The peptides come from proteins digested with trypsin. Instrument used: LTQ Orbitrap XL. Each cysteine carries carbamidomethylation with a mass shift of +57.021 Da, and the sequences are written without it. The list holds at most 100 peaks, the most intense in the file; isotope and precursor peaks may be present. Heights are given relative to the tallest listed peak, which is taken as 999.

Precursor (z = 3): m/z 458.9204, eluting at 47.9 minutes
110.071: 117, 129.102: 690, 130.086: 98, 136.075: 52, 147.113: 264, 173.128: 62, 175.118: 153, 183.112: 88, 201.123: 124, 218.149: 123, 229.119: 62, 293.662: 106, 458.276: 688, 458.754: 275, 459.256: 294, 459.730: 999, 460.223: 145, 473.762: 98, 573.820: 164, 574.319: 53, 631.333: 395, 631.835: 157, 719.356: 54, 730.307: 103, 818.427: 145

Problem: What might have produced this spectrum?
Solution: LDSIKVDEKEAK (prob. 99%)

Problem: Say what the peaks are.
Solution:
129.102 y1-H2O
130.086 y1-NH3
147.113 y1
201.123 a2
218.149 y2
229.119 b2
293.662 y5-H2O++
473.762 y8++
573.820 y10++
574.319 y10++ isotope
631.333 y11++
631.835 y11++ isotope
719.356 y6
818.427 y7